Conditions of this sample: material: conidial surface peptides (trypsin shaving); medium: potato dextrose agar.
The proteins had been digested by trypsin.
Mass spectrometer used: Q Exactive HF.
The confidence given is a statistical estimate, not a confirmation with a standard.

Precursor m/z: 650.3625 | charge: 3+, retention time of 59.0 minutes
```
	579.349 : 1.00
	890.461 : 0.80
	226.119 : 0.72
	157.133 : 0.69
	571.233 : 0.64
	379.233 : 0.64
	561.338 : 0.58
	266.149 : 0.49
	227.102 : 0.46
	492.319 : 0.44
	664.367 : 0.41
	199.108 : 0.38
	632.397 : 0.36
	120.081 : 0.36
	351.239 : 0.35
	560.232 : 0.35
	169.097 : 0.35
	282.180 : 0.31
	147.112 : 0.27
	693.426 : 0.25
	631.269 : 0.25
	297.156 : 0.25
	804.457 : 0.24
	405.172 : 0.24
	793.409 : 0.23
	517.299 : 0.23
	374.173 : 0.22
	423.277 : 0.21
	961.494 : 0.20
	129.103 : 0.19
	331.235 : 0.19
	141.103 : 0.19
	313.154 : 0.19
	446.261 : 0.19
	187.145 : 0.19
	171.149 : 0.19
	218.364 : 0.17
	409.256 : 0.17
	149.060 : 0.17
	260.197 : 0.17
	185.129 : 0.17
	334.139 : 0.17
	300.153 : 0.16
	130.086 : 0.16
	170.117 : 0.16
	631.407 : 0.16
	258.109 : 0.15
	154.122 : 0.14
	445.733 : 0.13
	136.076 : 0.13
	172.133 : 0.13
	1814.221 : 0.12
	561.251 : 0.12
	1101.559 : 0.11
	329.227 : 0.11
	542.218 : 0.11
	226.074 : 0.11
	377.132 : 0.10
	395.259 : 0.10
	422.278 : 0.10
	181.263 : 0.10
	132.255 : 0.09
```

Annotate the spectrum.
{"y1 +K": 147.112, "y2 +L": 260.197, "y3 +A": 331.235, "y4 +D": 446.261, "y5 +A": 517.299, "y6 +F": 664.367, "y7 +E": 793.409, "y8 +P": 890.461, "y8^2": 445.733, "y9 +A": 961.494, "b2 +AL": 185.129, "b3 +P": 282.180, "b4 +P": 379.233, "y1-18": 129.103, "y1-17": 130.086, "a2": 157.133, "a4": 351.239, "int ADA": 258.109, "int PPA": 266.149, "int PQA": 297.156, "int DAL": 300.153, "int FAD": 334.139, "int PEF": 374.173, "int PPAIL": 492.319, "int PEFAD": 560.232, "int PPAILS": 579.349, "int PEFADA": 631.269, "Imm-F": 120.081}

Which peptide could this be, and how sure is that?
ALPPAILSPQAPEFADALK
Conf.: almost certain, 98%

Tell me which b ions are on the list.
b2, b3 and b4.

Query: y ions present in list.
y1, y2, y3, y4, y5, y6, y7, y8 and y9.

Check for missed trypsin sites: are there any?
No missed sites.

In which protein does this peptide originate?
Laccase abr2 (abr2, E9RBR0, Aspergillus fumigatus), residues 439 to 457.